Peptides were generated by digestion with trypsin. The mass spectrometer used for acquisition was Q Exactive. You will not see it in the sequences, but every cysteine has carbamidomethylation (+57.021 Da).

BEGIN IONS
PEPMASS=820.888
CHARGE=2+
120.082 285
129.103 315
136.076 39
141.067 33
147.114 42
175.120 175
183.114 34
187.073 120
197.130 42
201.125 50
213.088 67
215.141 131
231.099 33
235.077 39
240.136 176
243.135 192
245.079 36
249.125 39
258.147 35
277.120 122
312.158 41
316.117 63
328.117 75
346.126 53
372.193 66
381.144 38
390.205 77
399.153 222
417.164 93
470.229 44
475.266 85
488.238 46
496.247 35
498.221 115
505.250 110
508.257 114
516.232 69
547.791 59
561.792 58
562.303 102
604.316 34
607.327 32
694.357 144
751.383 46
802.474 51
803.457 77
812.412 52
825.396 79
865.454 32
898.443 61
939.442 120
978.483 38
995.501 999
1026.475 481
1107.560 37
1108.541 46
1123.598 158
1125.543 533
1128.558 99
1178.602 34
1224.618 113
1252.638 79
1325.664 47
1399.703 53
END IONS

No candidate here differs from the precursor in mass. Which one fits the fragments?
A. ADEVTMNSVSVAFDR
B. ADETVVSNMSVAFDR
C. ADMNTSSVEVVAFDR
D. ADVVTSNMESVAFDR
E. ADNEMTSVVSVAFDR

B - ADETVVSNMSVAFDR. b and y ion matches: 9 for A, 15 for B, 4 for C, 5 for D and 5 for E.

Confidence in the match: 0.99
Identified fragments:
- 120.082: immonium F
- 175.120: y1
- 183.114: internal TV-H2O
- 187.073: b2
- 201.125: internal TV
- 213.088: internal ET-H2O
- 231.099: internal ET
- 240.136: internal SVA-H2O
- 245.079: internal DE
- 258.147: internal SVA
- 316.117: b3
- 328.117: internal DET-H2O
- 346.126: internal DET
- 399.153: b4-H2O
- 417.164: b4
- 470.229: y8++
- 488.238: a5
- 498.221: b5-H2O
- 508.257: y4
- 516.232: b5
- 607.327: y5
- 694.357: y6
- 825.396: y7
- 939.442: y8
- 1026.475: y9
- 1125.543: y10
- 1224.618: y11
- 1325.664: y12